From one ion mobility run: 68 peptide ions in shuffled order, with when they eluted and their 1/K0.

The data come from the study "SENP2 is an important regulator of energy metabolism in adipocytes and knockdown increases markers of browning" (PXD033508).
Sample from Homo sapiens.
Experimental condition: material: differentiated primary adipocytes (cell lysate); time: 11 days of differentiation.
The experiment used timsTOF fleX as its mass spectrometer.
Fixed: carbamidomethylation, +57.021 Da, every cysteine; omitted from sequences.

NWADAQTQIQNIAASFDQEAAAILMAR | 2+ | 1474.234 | 80.9 min | 1.413
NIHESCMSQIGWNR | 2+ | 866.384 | 23.3 min | 1.049
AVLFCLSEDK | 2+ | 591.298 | 39.1 min | 0.883
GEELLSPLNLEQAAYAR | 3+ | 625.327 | 58.6 min | 0.877
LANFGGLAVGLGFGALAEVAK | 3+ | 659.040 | 79.9 min | 0.941
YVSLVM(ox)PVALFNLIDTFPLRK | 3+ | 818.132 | 80.1 min | 1.068
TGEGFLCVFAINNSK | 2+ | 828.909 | 61.3 min | 1.040
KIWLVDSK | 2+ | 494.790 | 22.0 min | 0.825
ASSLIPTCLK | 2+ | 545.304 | 31.9 min | 0.835
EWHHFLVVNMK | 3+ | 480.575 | 32.8 min | 0.821
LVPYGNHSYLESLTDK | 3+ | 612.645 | 36.2 min | 0.811
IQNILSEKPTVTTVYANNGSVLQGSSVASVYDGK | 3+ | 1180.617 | 47.9 min | 1.097
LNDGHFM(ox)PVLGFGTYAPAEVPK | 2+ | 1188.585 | 49.7 min | 1.246
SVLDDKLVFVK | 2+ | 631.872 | 39.2 min | 0.952
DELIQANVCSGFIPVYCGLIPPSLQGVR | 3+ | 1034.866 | 79.2 min | 1.025
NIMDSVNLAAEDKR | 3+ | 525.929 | 30.3 min | 0.803
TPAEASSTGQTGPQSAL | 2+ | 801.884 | 15.4 min | 0.981
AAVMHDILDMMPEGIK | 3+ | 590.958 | 60.9 min | 0.802
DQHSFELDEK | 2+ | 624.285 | 11.0 min | 0.896
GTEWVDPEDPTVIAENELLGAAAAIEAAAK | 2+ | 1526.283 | 80.7 min | 1.420
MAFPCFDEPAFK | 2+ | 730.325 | 55.0 min | 0.982
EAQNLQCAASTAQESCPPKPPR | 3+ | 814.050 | 13.0 min | 0.993
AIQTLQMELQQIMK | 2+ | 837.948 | 71.6 min | 1.065
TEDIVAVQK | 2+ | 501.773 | 7.6 min | 0.816
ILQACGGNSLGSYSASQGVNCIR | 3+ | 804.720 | 31.4 min | 1.039
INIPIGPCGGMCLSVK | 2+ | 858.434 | 53.5 min | 1.046
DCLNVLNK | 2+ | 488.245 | 18.1 min | 0.800
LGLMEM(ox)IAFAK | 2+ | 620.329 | 52.8 min | 0.904
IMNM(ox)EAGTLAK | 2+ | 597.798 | 7.7 min | 0.901
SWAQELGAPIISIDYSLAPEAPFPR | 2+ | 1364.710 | 79.6 min | 1.366
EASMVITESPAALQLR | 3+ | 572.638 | 44.6 min | 0.849
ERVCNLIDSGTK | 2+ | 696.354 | 11.8 min | 0.954
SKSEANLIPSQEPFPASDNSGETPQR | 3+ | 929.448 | 28.3 min | 0.983
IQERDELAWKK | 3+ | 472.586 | 8.1 min | 0.742
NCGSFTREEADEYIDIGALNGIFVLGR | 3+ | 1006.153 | 78.5 min | 1.002
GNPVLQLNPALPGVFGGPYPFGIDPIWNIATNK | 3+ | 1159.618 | 80.3 min | 1.075
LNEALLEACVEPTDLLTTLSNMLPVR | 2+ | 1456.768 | 80.7 min | 1.445
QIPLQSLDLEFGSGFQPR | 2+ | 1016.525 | 70.0 min | 1.141
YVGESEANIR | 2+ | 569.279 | 7.8 min | 0.868
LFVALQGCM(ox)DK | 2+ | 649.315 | 29.7 min | 0.941
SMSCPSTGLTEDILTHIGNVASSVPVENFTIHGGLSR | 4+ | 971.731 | 78.8 min | 1.112
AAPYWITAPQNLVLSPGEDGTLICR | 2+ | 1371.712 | 71.7 min | 1.361
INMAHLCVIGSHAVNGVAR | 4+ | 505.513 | 31.0 min | 0.848
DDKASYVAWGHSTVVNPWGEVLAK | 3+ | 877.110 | 54.5 min | 0.961
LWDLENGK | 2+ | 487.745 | 29.6 min | 0.785
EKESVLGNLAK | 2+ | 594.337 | 14.9 min | 0.888
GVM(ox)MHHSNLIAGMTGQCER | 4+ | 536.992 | 18.3 min | 0.823
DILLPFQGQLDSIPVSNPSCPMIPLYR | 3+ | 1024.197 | 79.6 min | 1.029
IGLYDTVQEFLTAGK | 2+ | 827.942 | 79.7 min | 1.063
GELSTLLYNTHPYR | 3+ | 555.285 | 40.8 min | 0.840
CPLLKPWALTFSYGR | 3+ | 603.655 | 59.1 min | 0.805
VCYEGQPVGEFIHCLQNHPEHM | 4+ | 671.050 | 50.4 min | 0.890
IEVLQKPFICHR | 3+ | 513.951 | 22.3 min | 0.776
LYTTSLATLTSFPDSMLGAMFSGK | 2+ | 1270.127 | 80.3 min | 1.357
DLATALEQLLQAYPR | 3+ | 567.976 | 80.7 min | 0.816
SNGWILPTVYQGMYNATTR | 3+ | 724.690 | 69.0 min | 0.863
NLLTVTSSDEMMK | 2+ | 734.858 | 37.7 min | 0.981
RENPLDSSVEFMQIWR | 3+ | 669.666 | 65.5 min | 0.893
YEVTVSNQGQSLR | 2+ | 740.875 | 15.2 min | 0.975
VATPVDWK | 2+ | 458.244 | 19.6 min | 0.782
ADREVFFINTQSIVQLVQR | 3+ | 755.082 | 72.1 min | 0.897
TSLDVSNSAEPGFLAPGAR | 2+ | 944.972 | 37.3 min | 1.108
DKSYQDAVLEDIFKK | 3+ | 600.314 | 51.2 min | 0.844
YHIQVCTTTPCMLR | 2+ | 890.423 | 30.1 min | 1.073
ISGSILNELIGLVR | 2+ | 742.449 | 80.1 min | 0.983
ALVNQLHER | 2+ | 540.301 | 7.0 min | 0.867
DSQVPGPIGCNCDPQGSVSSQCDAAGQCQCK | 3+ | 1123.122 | 19.7 min | 1.025
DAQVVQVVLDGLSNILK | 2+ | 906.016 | 81.3 min | 1.134